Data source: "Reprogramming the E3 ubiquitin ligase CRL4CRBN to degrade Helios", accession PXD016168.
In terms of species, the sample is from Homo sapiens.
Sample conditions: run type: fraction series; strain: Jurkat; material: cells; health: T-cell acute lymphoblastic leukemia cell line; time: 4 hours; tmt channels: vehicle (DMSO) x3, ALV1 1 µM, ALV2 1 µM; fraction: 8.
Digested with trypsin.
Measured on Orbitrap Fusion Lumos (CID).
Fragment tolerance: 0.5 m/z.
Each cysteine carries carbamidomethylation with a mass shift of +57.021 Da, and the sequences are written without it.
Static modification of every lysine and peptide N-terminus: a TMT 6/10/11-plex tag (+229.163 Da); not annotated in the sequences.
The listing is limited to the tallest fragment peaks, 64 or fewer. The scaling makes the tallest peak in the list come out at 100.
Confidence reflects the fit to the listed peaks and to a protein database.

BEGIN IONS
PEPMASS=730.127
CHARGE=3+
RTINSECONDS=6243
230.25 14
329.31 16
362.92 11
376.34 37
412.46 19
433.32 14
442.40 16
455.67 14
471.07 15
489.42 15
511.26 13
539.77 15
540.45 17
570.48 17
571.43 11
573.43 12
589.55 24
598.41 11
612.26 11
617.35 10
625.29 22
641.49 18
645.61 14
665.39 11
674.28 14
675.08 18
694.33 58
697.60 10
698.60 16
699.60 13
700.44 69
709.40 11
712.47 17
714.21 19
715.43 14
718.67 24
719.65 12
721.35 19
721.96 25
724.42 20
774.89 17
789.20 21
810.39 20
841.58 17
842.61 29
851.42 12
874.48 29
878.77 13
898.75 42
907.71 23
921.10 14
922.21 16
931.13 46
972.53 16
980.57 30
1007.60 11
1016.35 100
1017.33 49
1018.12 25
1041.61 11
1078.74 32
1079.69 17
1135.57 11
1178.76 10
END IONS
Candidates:
  VLQATVVAVGSGSKGK 99%
Formula: C89[13C]12H177N22[15N]3O27 | Calculated monoisotopic mass: 2187.3559 Da | Backbone bonds with an ion: 10 of 15 | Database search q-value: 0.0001 | Protein's organism: Homo sapiens | Neutral mass: 2187.359 Da | Stretches of unproven order: T5-V6, G10-K14
Interpreted peaks:
* 376.34 = y1
* 433.32 = y2
* 1078.74 = y7
* 589.55 = y8^2
* 625.29 = y9^2
* 774.89 = y12^2
* 810.39 = y13^2
* 874.48 = y14^2
* 329.31 = b1
* 442.40 = b2
* 570.48 = b3
* 641.49 = b4
* 841.58 = b6
* 878.77 = b14^2
* 1079.69 = y7 13C